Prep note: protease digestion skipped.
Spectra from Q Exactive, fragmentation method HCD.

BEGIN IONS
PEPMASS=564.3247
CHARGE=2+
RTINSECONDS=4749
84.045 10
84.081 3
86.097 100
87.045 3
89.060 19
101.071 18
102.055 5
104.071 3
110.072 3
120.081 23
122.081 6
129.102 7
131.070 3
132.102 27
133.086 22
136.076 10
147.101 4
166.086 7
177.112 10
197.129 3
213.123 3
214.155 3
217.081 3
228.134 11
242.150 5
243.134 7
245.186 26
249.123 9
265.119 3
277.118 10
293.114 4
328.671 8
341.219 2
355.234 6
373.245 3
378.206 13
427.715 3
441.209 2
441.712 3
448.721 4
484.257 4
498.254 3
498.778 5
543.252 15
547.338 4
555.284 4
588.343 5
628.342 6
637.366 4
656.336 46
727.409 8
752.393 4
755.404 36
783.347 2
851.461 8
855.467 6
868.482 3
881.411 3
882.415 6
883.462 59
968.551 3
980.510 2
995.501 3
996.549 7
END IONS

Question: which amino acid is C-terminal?
Leucine or isoleucine, i.e. L/I.

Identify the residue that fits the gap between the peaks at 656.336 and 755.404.
The gap amounts to 99.068; the matching residue is valine (V) at residue mass 99.068.

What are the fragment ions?
- E-H2O immonium, 84.05
- L/I immonium, 86.10
- Q immonium, 101.07
- E immonium, 102.06
- y1, 132.10
- int QI-CO, 214.16
- int VQ, 228.13
- int QI, 242.15
- y2, 245.19
- b5(2+), 328.67
- int QIV, 341.22
- y3-H2O, 355.23
- y3, 373.25
- b6(2+), 378.21
- b8(2+), 498.78
- b4, 543.25
- a5, 628.34
- b5, 656.34
- a6, 727.41
- b6, 755.40
- a7, 855.47
- b7, 883.46
- a8, 968.55
- b8, 996.55

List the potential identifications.
REEQIVQLL (very likely, 95%)

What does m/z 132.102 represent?
That peak, m/z 132.102, is y1: the last residue (L), charge 1+.

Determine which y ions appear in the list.
y1, y2 and y3.

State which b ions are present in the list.
b4, b5, b6, b7 and b8.